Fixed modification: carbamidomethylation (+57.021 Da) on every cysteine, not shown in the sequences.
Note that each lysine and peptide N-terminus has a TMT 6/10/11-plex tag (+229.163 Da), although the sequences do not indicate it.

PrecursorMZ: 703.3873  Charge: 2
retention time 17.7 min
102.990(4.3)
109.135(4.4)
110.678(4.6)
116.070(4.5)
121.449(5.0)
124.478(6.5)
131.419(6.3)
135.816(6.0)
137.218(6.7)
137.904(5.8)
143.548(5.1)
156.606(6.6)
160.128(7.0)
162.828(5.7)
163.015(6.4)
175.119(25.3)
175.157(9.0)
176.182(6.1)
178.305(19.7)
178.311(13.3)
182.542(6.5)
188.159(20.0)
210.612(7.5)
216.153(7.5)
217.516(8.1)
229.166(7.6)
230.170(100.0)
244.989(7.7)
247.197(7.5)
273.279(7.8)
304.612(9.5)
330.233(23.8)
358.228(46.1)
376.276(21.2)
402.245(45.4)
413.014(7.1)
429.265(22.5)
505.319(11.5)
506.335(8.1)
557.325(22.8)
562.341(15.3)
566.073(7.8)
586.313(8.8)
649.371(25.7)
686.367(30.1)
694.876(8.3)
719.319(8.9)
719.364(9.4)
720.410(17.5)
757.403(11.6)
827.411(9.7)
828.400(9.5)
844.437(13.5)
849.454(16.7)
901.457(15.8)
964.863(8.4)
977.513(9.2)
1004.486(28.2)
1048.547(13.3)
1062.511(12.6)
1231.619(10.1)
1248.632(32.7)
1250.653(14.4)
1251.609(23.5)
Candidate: QAQEASGEK
ID confidence: firm
Elemental formula: C53[13C]8H102N14[15N]2O21; Calculated mass: 1404.7615 Da; Intensity explained: 47%; Backbone bonds with an ion: 8 of 8; Protein: Leiomodin-1 (Lmod1, Q8BVA4); Position in protein: 479-487; Organism: Mus musculus; Measured neutral mass: 1404.760 Da; Order taken from the database: none
Interpreted peaks:
intact tag 230.170
a1 330.233
b1 358.228
y1 376.276
b2 429.265
y2 505.319
b3 557.325
y3 562.341
y4 649.371
b4 686.367
prec-NH3++ 694.876
y5 720.410
b5 757.403
b6-NH3 827.411
b6 844.437
y6 849.454
b7 901.457
y7 977.513
y8 1048.547

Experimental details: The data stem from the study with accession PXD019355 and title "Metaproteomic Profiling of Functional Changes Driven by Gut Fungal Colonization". Derived from Mus musculus. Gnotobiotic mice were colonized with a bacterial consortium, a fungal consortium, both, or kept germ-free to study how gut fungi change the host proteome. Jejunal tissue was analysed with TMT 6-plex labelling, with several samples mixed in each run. Sample conditions: material: jejunal tissue. Digestion of the proteins employed trypsin. Instrument = Orbitrap Fusion Lumos; fragmentation = HCD.